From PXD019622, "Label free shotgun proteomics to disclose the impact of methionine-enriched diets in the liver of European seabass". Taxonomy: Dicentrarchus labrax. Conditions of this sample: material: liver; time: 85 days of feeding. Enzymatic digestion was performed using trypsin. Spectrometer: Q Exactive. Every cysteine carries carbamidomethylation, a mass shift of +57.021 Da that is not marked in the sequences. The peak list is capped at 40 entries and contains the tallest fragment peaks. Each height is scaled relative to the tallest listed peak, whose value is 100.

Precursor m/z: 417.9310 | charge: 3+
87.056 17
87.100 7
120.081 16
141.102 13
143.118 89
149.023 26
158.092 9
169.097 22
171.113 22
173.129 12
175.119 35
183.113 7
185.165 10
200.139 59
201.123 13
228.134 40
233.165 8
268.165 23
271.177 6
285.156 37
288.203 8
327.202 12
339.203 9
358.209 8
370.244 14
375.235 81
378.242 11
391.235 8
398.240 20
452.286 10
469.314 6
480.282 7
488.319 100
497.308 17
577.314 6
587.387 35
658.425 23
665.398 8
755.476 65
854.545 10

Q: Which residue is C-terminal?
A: Arginine, i.e. R.

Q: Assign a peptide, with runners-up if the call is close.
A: GLNIVPAVISLR
Confidence in the match: 0.99
Not ruled out: none in contention

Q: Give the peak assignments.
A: 87.06 immonium N, 141.10 int PA-CO, 143.12 a2, 158.09 y1-NH3, 169.10 int PA, 171.11 b2, 173.13 int IS-CO, 175.12 y1, 183.11 int IS-H2O, 200.14 int LN-CO, 201.12 int IS, 228.13 int LN, 268.17 int VPA, 271.18 y2-NH3, 285.16 b3, 288.20 y2, 327.20 int NIV, 358.21 y3-NH3, 370.24 a4, 375.24 y3, 378.24 y7++, 398.24 b4, 469.31 a5, 480.28 b5-NH3, 488.32 y4, 497.31 b5, 587.39 y5, 658.43 y6, 665.40 b7, 755.48 y7, 854.55 y8

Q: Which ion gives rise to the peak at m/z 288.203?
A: The peak at m/z 288.203 is the ion y2, which here means the last 2 residues (LR), charge 1+.